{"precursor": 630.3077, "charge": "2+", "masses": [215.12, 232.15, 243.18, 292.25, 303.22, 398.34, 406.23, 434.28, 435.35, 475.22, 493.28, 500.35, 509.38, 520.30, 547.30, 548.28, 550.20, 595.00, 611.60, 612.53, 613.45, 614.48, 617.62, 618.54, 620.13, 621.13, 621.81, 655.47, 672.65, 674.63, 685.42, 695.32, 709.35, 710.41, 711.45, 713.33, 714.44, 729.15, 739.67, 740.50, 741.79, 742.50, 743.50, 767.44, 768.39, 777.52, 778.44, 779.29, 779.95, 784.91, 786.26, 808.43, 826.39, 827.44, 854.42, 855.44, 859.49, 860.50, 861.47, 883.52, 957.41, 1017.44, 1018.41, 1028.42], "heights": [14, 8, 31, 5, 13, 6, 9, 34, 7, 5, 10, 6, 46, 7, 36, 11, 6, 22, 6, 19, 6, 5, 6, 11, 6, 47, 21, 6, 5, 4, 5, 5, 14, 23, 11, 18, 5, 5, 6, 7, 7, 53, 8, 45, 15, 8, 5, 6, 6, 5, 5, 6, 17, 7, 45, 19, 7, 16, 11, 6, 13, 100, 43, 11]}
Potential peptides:
#1 LEYSGYLMAGR [99%]
Modified residues: none
Formula: C56H86N14O17S
Theoretical neutral mass: 1258.6016 Da
Share of listed intensity explained: 68%
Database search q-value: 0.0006
Fragment assignments: y2 (232.15); y3 (303.22); y4 (434.28); y5 (547.30); y6 (710.41); y7 (767.44); y8 (854.42); y9 (1017.44); y9 2+ (509.38); b2 (243.18); b3 (406.23); b4 (493.28); b5 (550.20); b6 (713.33); b7 (826.39); b8 (957.41); b9 (1028.42); b4-H2O (475.22); b6-H2O (695.32); b7-H2O (808.43); a6 (685.42); a2 or y2-NH3 (215.12); p-H2O 2+ (621.13); y4 isotope (435.35); y5 isotope (548.28); y6 isotope (711.45); b6 isotope (714.44); y7 isotope (768.39); b7 isotope (827.44); y8 isotope (855.44); y9 isotope (1018.41)

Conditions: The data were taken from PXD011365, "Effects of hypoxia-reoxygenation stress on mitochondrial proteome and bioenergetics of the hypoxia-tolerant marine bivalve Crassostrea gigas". Organism: Magallana gigas. The proteins underwent trypsin digestion. Fragments were measured at unit resolution, so match them within 0.5 m/z.